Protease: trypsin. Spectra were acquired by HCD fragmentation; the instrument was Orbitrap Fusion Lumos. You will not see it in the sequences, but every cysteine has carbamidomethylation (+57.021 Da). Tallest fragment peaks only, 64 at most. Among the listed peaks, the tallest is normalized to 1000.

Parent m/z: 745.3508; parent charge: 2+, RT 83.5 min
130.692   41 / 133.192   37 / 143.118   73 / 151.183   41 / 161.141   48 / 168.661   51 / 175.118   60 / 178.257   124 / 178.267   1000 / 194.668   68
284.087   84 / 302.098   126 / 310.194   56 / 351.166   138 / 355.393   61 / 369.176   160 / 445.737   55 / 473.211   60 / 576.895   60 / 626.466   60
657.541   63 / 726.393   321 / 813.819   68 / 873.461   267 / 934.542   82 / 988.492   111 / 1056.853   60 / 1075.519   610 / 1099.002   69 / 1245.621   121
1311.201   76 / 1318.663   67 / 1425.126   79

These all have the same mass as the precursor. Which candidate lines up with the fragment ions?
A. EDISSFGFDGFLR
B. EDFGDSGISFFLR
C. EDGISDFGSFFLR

Answer: C
Ion matches (b and y): 2 for A, 2 for B and 7 for C.

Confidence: 99%
Interpreted peaks: 1075.519: y9, 726.393: y6, 873.461: y7, 302.098: b3, 1245.621: y11, 988.492: y8, 284.087: b3-H2O, 175.118: y1